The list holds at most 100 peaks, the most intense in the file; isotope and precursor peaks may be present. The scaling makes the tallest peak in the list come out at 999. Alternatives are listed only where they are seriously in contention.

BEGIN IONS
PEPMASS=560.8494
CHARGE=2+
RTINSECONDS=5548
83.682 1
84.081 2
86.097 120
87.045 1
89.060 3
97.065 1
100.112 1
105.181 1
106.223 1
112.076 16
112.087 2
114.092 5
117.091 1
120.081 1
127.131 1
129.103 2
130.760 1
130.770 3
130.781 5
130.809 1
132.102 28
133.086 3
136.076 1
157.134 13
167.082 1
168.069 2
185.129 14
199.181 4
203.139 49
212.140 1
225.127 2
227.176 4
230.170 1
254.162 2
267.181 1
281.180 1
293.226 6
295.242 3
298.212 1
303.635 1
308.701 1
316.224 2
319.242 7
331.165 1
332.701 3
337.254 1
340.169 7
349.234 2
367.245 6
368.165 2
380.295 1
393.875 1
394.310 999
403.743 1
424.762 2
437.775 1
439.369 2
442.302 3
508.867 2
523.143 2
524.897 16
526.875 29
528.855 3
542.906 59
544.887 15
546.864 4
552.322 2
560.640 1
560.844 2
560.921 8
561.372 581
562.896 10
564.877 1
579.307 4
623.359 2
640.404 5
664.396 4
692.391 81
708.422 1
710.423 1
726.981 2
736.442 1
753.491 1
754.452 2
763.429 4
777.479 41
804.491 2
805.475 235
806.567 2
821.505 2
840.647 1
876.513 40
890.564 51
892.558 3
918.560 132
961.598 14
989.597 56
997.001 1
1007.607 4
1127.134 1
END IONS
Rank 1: LPRPPMLLAL 90%
Formula: C53H93N13O11S | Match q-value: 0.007 | Organism: Homo sapiens | Measured neutral mass: 1119.684 Da | Order not fixed by the main ion series: P2-R3
Annotation:
immonium L/I	86.097
immonium R-NH3	112.087
y1-H2O+	114.092
y1+	132.102
y2-H2O+	185.129
y2+	203.139
b5++	281.180
y3-H2O+	298.212
y3+	316.224
b3-H2O+	349.234
b3+	367.245
PPMLL internal	552.322
PRPPM internal	579.307
PPMLLA internal	623.359
a6+	664.396
b6+	692.391
y7+	754.452
a7+	777.479
b7+	805.475
a8+	890.564
b8+	918.560
a9+	961.598
b9+	989.597
y9+	1007.607

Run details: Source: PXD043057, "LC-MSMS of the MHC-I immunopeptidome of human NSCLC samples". The origin of the sample is Homo sapiens. Experimental condition: material: lung tumor tissue; clinical group: non-small cell lung carcinoma; extract: MHC class I immunoprecipitation (W6/32), eluted peptides. These peptides were analyzed without prior protease digestion. Tandem mass spectra were obtained on orbitrap.